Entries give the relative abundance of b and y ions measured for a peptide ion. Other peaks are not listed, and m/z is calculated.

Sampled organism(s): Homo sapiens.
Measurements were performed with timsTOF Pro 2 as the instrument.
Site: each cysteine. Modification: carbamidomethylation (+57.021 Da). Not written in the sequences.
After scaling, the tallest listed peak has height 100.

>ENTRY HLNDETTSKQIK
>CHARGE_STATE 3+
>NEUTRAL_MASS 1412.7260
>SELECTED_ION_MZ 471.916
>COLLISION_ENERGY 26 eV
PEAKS
* 251.150 <29> b2
* 365.193 <61> b3
* 403.243 <100> y7^2
* 480.220 <27> b4
* 513.746 <87> b9^2
* 577.775 <61> b10^2
* 582.299 <59> y10^2
* 603.382 <39> y5
* 609.263 <67> b5
* 638.841 <63> y11^2
* 704.430 <59> y6
* 710.310 <55> b6
* 805.478 <65> y7
* 934.520 <57> y8
* 1026.485 <69> b9
* 1049.547 <36> y9
* 1163.590 <39> y10
END

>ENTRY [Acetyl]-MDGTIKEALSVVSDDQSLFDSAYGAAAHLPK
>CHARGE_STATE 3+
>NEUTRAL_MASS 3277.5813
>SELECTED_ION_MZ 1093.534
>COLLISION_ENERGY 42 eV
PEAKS
* 244.166 <100> y2
* 346.107 <59> b3
* 494.309 <75> y4
* 543.291 <92> y11^2
* 565.346 <38> y5
* 636.383 <49> y6
* 764.441 <61> y8
* 817.376 <57> b7
* 1046.503 <63> y20^2
* 1085.574 <40> y11
* 1096.037 <42> y21^2
* 1097.515 <38> b20^2
* 1187.598 <10> b11
* 1200.601 <43> y12
* 1360.182 <46> y26^2
* 1373.698 <25> b13
END

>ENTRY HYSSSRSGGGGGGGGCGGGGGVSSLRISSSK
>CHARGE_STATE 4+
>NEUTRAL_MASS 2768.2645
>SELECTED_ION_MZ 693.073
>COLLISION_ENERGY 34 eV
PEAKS
* 301.130 <60> b2
* 321.177 <30> y3
* 482.775 <65> y9^2
* 488.715 <81> b10^2
* 532.309 <57> y10^2
* 560.820 <27> y11^2
* 574.247 <57> b13^2
* 589.330 <56> y12^2
* 631.269 <65> b15^2
* 674.863 <20> y15^2
* 711.284 <65> b16^2
* 739.795 <100> b17^2
* 768.306 <47> b18^2
* 825.327 <39> b20^2
* 853.838 <69> b21^2
* 868.921 <81> y20^2
* 877.510 <31> y8
* 964.542 <33> y9
* 1063.611 <31> y10
* 1120.632 <42> y11
* 1191.562 <39> y28^2
* 1234.675 <37> y13
* 1348.718 <61> y15
END

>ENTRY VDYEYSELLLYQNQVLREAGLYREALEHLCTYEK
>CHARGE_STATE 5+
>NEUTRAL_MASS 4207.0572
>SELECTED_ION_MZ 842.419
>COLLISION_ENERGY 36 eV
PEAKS
* 276.155 <60> y2
* 378.166 <44> b3
* 507.209 <54> b4
* 670.272 <64> b5
* 757.304 <100> b6
* 774.877 <24> y12^2
* 813.381 <44> y6
* 999.431 <40> b8
* 1225.599 <40> b10
* 1330.666 <62> b22^2
* 1410.708 <70> y23^2
* 1629.819 <26> b27^2
END

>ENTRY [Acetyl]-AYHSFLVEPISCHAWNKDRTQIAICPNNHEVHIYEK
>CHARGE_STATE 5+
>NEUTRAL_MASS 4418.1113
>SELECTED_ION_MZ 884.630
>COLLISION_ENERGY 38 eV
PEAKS
* 414.177 <77> b3
* 439.219 <68> y3
* 501.209 <71> b4
* 584.791 <92> y9^2
* 648.278 <100> b5
* 761.362 <68> b6
* 788.430 <40> y6
* 860.430 <37> b7
* 862.415 <89> y14^2
* 917.473 <90> y7
* 989.473 <48> b8
* 1168.575 <44> y9
* 1383.182 <35> y22^2
* 1446.672 <24> b12
END